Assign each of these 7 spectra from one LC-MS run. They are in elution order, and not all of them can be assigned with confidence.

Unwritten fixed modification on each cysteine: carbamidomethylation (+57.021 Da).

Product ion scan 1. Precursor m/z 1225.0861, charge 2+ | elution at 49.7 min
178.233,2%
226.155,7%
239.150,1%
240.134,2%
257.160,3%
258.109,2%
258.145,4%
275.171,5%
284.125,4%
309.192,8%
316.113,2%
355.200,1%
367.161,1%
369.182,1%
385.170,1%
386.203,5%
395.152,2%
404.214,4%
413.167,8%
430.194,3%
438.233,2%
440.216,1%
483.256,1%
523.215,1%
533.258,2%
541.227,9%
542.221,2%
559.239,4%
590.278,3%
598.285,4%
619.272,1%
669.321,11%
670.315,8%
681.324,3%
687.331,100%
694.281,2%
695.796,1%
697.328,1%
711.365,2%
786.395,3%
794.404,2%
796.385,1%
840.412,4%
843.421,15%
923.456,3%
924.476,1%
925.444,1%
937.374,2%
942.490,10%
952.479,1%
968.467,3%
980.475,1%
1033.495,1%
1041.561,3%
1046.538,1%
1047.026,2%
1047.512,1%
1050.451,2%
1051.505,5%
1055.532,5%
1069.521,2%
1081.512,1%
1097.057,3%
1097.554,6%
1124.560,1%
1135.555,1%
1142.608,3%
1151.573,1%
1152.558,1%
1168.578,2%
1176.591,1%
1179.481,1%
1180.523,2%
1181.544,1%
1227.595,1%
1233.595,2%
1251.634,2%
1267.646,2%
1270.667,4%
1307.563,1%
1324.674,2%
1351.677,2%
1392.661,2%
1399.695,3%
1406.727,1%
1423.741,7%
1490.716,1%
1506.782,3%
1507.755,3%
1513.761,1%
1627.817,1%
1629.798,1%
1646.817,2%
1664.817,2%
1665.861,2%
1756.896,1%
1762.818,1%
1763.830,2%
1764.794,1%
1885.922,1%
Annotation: 275.171 = y(2) +QK, 404.214 = y(3) +E, 533.258 = y(4) +E, 590.278 = y(5) +G, 687.331 = y(6) +P, 786.395 = y(7) +V, 843.421 = y(8) +G, 942.490 = y(9) +V, 1041.561 = y(10) +V, 1142.608 = y(11) +T, 1270.667 = y(13) +GA, 1399.695 = y(14) +E, 1627.817 = y(16) +DL, 1055.532 = y(20)^2, 694.281 = b(6), 937.374 = b(8) +QD, 1050.451 = b(9) +L, 1179.481 = b(10) +E, 1307.563 = b(12) +GA, 1762.818 = b(17), 257.160 = y(2)-18, 258.145 = y(2)-17, 386.203 = y(3)-18, 669.321 = y(6)-18, 924.476 = y(9)-18, 1046.538 = y(20)-18^2, 1047.026 = y(20)-17^2, 1097.057 = y(21)-98^2, 952.479 = b(9)-98, 1081.512 = b(10)-98, 695.796 = b(13)-18^2, 226.155 = int(PK), 258.109 = int(EQ), 284.125 = int(PGE), 316.113 = int(GEE), 355.200 = int(PKE), 413.167 = int(PGEE), 483.256 = int(PKEQ), 541.227 = int(PGEEQ), 598.285 = int(PKEQD), 711.365 = int(PKEQDL), 1097.554 = y(21)-98^2 M+1, 1763.830 = b(17) M+1
Leading candidate: AST(ph)PKEQDLEGATVVGVPGEEQK
Assignment confidence: probable
Other candidates: -

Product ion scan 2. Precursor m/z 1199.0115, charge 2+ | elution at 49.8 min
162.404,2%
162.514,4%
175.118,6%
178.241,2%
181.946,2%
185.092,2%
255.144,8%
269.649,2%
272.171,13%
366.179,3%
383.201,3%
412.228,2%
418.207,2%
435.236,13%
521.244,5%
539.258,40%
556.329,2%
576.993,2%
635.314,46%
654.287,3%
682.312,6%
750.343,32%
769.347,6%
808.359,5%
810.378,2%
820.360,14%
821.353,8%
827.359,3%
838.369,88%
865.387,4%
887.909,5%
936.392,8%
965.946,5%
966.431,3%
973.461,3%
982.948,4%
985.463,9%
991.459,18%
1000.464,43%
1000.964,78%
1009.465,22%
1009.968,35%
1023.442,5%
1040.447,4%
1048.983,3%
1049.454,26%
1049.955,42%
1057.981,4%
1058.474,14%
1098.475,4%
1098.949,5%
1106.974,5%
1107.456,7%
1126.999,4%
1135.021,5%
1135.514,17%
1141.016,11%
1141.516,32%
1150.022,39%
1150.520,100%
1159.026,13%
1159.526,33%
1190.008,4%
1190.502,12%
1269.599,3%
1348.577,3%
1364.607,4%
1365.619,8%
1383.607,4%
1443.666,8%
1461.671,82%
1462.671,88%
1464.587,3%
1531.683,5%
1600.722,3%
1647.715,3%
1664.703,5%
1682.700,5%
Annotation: 175.118 = y(1) +R, 272.171 = y(2) +P, 435.236 = y(3) +Y, 635.314 = y(5) +AE, 750.343 = y(6) +D, 936.392 = y(8) +AD, 1023.442 = y(9) +S, 1364.607 = y(12) +PML, 1461.671 = y(13) +P, 1049.454 = y(18)^2, 1106.974 = y(19)^2 +D, 185.092 = b(2) +SP, 682.312 = b(6), 769.347 = b(7) +S, 255.144 = y(2)-17, 418.207 = y(3)-17, 1443.666 = y(13)-18, 1000.464 = y(18)-98^2, 1040.447 = y(18)-18^2, 1057.981 = y(19)-98^2, 838.369 = b(8)-98, 1664.703 = b(16)-98, 1150.022 = prec-98^2, 1190.008 = prec-18^2, 1190.502 = prec-17^2, 383.201 = int(PER), 1000.964 = y(18)-98^2 M+1, 1049.955 = y(18)^2 M+1, 1150.520 = prec-98^2 M+1, 1462.671 = y(13) M+1
Leading candidate: SPDPERSS(ph)PPMLSADDAEYPR
Assignment confidence: confident
Other candidates: -
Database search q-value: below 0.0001

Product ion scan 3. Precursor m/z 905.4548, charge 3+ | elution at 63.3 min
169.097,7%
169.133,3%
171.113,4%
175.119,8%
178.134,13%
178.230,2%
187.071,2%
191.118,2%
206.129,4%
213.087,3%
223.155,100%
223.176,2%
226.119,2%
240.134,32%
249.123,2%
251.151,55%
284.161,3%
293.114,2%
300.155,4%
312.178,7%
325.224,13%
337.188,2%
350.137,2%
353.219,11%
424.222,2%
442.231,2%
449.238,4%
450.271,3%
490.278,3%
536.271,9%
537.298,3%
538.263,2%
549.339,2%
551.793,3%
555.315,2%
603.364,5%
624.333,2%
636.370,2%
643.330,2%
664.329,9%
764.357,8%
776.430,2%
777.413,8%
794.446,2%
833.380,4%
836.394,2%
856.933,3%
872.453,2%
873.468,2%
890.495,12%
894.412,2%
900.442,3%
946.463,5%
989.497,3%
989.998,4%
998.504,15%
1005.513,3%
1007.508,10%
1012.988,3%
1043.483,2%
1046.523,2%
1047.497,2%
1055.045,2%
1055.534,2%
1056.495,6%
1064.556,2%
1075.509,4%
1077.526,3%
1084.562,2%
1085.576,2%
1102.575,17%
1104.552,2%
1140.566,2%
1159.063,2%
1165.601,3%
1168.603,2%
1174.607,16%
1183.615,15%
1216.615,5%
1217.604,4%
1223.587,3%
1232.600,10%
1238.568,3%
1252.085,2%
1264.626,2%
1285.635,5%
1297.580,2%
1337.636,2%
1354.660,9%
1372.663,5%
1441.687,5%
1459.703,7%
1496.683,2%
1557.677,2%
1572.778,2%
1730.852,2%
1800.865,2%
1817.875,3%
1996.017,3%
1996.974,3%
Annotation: 175.119 = y(1) +R, 312.178 = y(2) +H, 449.238 = y(3) +H, 536.271 = y(4) +S, 664.329 = y(5) +Q, 777.413 = y(6) +L, 890.495 = y(7) +L, 1005.513 = y(8) +D, 1102.575 = y(9) +P, 551.793 = y(9)^2, 1216.615 = y(10) +N, 1557.677 = y(13) +SSS(ph), 1056.495 = y(19)^2, 1232.600 = y(23)^2, 251.151 = b(2) +HI, 490.278 = b(5) +PAA, 603.364 = b(6) +L, 873.468 = y(7)-17, 1084.562 = y(9)-18, 1285.635 = y(11)-98, 643.330 = y(11)-98^2, 1372.663 = y(12)-98, 1459.703 = y(13)-98, 1572.778 = y(14)-98, 1730.852 = y(16)-98, 1817.875 = y(17)-98, 1007.508 = y(19)-98^2, 1047.497 = y(19)-18^2, 1183.615 = y(23)-98^2, 1223.587 = y(23)-18^2, 223.155 = a(2), 169.097 = int(PA), 213.087 = int(PD), 240.134 = int(PAA), 284.161 = int(PVS), 353.219 = int(IPAA), 442.231 = int(PVSGT), 450.271 = int(PAALP), 549.339 = int(PAALPV), 555.315 = int(PVSGTL)
Leading candidate: HIPAALPVSGTLSSS(ph)NPDLLQSHHR
Assignment confidence: probable
Other candidates: HIPAALPVSGTLSS(ph)SNPDLLQSHHR (unlikely)

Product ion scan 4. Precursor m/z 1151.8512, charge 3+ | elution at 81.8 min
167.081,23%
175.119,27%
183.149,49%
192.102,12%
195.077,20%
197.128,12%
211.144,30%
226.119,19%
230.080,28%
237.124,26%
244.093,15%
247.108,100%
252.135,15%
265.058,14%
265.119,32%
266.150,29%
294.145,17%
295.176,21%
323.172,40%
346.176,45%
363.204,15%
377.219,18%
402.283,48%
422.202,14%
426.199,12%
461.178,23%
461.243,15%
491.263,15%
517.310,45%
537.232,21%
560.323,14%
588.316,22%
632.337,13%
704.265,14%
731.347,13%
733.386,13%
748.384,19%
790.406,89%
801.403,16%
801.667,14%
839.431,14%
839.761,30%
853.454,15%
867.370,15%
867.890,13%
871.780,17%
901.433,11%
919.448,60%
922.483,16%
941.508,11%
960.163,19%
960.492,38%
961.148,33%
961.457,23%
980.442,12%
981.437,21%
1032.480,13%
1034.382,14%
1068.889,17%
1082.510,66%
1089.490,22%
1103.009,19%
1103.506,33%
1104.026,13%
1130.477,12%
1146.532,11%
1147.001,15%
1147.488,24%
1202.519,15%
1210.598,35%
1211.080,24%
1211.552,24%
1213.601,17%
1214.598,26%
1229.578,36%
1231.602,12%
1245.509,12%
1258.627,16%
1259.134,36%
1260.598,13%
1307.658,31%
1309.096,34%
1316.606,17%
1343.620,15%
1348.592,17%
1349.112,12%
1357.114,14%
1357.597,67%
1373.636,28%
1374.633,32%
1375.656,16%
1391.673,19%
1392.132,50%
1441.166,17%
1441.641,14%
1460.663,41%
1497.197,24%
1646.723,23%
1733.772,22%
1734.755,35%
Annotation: 175.119 = y(1) +R, 402.283 = y(3) +KV, 517.310 = y(4) +D, 632.337 = y(5) +D, 733.386 = y(6) +T, 790.406 = y(7) +G, 919.448 = y(8) +E, 1082.510 = y(9) +Y, 1229.578 = y(10) +F, 1316.606 = y(11) +S, 1373.636 = y(12) +G, 1460.663 = y(13) +S, 1646.723 = y(15) +GE, 1733.772 = y(16) +S, 265.119 = b(2) +YT, 461.243 = b(4) +VP, 901.433 = y(8)-18, 247.108 = b(2)-18, 346.176 = b(3)-18, 237.124 = a(2), 461.178 = int(PS(ph)PV), 704.265 = int(PS(ph)PVQD), 1374.633 = y(12) M+1
Leading candidate: YTVPLPS(ph)PVQDSENLSGESGSFYEGTDDKVR
Assignment confidence: possible
Other candidates: YTVPLPSPVQDS(ph)ENLSGESGSFYEGTDDKVR (unlikely); YTVPLPSPVQDSENLS(ph)GESGSFYEGTDDKVR (unlikely)

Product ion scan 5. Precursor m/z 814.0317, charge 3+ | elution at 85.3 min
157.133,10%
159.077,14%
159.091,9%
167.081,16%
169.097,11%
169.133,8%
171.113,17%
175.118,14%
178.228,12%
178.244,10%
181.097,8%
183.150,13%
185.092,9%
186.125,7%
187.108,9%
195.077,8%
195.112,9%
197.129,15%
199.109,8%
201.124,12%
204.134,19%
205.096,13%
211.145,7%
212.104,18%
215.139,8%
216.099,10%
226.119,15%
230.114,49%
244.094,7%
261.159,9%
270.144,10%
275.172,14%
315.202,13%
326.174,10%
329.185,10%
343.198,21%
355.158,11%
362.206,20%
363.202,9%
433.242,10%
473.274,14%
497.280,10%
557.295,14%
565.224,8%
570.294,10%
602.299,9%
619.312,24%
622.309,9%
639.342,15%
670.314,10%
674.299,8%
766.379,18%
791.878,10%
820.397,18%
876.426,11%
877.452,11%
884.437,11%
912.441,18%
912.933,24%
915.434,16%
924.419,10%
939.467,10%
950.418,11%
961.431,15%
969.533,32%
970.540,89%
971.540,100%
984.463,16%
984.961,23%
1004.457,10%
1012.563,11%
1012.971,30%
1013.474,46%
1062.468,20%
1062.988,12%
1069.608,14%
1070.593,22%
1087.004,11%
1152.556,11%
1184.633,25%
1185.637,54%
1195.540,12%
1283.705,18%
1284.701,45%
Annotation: 204.134 = y(2) +GK, 275.172 = y(3) +A, 362.206 = y(4) +S, 433.242 = y(5) +A, 619.312 = y(7) +GE, 766.379 = y(8) +F, 961.431 = y(17)^2, 171.113 = b(2) +GL, 186.125 = y(2)-18, 187.108 = y(2)-17, 912.441 = y(17)-98^2, 984.463 = y(19)-98^2, 1012.971 = y(20)-98^2, 984.961 = y(19)-98^2 M+1, 1013.474 = y(20)-98^2 M+1
Leading candidate: GLFGGSGQT(ph)FDREELFGEASAGK
Assignment confidence: probable
Other candidates: -
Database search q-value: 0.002

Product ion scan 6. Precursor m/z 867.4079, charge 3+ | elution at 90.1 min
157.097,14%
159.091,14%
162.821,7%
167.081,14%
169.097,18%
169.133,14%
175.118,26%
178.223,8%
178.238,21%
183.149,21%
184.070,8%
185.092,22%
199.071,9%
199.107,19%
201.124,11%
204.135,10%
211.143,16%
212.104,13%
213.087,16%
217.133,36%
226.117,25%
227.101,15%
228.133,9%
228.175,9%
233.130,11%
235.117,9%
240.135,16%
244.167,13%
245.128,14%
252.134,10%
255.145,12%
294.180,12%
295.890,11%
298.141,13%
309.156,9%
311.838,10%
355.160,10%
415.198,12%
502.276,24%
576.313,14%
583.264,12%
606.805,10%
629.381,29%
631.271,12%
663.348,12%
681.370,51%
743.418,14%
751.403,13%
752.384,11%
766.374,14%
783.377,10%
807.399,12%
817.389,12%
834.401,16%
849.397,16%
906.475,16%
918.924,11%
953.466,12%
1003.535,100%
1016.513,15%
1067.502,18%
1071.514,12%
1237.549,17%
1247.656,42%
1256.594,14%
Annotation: 175.118 = y(1) +R, 629.381 = y(5), 743.418 = y(6) +N, 906.475 = y(7) +Y, 1003.535 = y(8) +P, 502.276 = y(8)^2, 1247.656 = y(10) +PF, 415.198 = b(3) +VWE, 783.377 = b(6) +DRP, 1067.502 = b(10)-98, 159.091 = immonium W
Leading candidate: VWEDRPS(ph)SAGSTPFPYNPLIMR
Assignment confidence: unlikely
Other candidates: VWEDRPSS(ph)AGSTPFPYNPLIMR (unlikely); VWEDRPSSAGST(ph)PFPYNPLIMR (unlikely); VWEDRPSSAGS(ph)TPFPYNPLIMR (unlikely)

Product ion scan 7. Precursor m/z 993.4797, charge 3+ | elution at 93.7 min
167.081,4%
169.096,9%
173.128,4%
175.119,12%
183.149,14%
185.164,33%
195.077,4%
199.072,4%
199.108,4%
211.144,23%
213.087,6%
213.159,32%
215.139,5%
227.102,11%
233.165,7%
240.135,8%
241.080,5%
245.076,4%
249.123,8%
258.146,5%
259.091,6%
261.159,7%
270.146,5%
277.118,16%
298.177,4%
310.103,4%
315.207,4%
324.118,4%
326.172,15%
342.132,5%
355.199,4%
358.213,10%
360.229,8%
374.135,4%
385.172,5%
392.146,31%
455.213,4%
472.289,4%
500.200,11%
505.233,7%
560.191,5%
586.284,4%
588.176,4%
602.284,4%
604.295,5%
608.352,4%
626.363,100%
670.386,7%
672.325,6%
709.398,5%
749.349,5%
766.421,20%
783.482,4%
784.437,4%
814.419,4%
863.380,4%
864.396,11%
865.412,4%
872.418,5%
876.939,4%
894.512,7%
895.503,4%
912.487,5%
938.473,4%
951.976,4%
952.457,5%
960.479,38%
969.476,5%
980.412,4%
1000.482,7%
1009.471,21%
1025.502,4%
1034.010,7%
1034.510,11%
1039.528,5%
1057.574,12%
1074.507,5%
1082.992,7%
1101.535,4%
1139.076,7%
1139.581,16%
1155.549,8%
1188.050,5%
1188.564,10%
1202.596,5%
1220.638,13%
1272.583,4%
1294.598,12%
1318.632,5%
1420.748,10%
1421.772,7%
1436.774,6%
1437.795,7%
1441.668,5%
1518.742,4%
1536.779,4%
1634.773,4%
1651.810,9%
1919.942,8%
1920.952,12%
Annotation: 175.119 = y(1) +R, 472.289 = y(4) +PTV, 626.363 = y(6) +PG, 864.396 = y(8) +GT(ph), 1155.549 = y(10) +YK, 1318.632 = y(11) +Y, 1518.742 = y(13) +SL, 1009.471 = y(18)^2, 1082.992 = y(19)^2 +F, 1188.050 = y(21)^2 +PL, 213.159 = b(2) +VL, 360.229 = b(3) +F, 604.295 = b(5) +ED, 814.419 = b(7) +PL, 358.213 = y(3)-17, 608.352 = y(6)-18, 709.398 = y(7)-98, 355.199 = y(7)-98^2, 766.421 = y(8)-98, 894.512 = y(9)-98, 1057.574 = y(10)-98, 1220.638 = y(11)-98, 1420.748 = y(13)-98, 1919.942 = y(18)-98, 960.479 = y(18)-98^2, 1034.010 = y(19)-98^2, 1074.507 = y(19)-17^2, 1139.076 = y(21)-98^2, 586.284 = b(5)-18, 185.164 = a(2), 169.096 = int(PA), 183.149 = int(PL-28), 199.108 = int(PT), 211.144 = int(PL), 213.087 = int(DP), 233.165 = int(LF-28), 245.076 = int(ED), 249.123 = int(FE-28), 261.159 = int(LF), 270.146 = int(PAT), 277.118 = int(FE), 298.177 = int(PTV), 324.118 = int(EDP-18), 326.172 = int(DPL), 342.132 = int(EDP), 374.135 = int(FED-18), 385.172 = int(PATD), 392.146 = int(FED), 455.213 = int(EDPL), 500.200 = int(PATDD), 1034.510 = y(19)-98^2 M+1, 1139.581 = y(21)-98^2 M+1, 1920.952 = y(18)-98 M+1
Leading candidate: VLFEDPLFPATDDSLYYKGT(ph)PGPTVR
Assignment confidence: confident
Other candidates: -
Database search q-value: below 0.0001

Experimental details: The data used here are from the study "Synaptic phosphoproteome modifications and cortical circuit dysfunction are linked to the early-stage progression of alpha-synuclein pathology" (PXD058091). Species of origin: Mus musculus. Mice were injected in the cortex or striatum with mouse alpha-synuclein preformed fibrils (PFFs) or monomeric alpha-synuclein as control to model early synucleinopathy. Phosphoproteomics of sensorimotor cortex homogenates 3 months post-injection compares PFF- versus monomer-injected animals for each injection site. The sample: strain: C57; material: sensorimotor cortex homogenate; treatment: monomeric alpha-synuclein (control); time: 3 months post-injection; extract: phosphopeptide enrichment (PolyMAC). The protease used was trypsin. Acquisition: HCD on Orbitrap Fusion Lumos.